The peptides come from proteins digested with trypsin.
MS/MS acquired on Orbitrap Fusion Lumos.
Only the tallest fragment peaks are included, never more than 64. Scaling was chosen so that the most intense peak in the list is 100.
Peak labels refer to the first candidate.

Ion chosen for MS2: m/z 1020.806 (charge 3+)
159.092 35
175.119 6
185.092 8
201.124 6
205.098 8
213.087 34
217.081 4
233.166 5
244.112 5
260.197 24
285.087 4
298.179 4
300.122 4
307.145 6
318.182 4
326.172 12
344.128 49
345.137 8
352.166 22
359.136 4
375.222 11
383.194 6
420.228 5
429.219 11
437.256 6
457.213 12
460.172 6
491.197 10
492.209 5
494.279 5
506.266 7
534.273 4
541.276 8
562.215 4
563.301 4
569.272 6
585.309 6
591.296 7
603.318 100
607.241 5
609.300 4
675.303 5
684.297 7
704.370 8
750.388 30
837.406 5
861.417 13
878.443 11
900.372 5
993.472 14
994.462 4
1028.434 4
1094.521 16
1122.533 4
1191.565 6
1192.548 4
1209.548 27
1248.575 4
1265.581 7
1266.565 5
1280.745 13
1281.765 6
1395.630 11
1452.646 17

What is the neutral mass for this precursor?
3059.396 Da, calculated as (m/z − 1.00728) × 3.

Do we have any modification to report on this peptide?
No, none.

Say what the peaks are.
260.197 = y2+, 375.222 = y3+, 506.266 = y4+, 603.318 = y5+, 750.388 = y6+, 878.443 = y7+, 993.472 = y8+, 1094.521 = y9+, 1209.548 = y10+, 1395.630 = y11+, 1452.646 = y12+, 205.098 = b2+, 352.166 = b3+, 609.300 = b6+, 585.309 = y5-H2O+, 861.417 = y7-NH3+, 591.296 = b6-H2O+, 1265.581 = b13-H2O+, 1266.565 = b13-NH3+, 185.092 = internal-SP, 201.124 = internal-SI, 213.087 = internal-PD, 217.081 = internal-DT, 300.122 = internal-SPD, 318.182 = internal-GFL, 326.172 = internal-PDL, 344.128 = internal-PMD, 359.136 = internal-GWD, 383.194 = internal-PDLG, 457.213 = internal-PMDI, 491.197 = internal-FPMD, 492.209 = internal-TDQF, 569.272 = internal-PDLGW, 684.297 = internal-PDLGWD, 159.092 = immonium W

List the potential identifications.
1) FGFLGSIDSNTGSPDLGWDTDQFPMDIK - near certain, 99%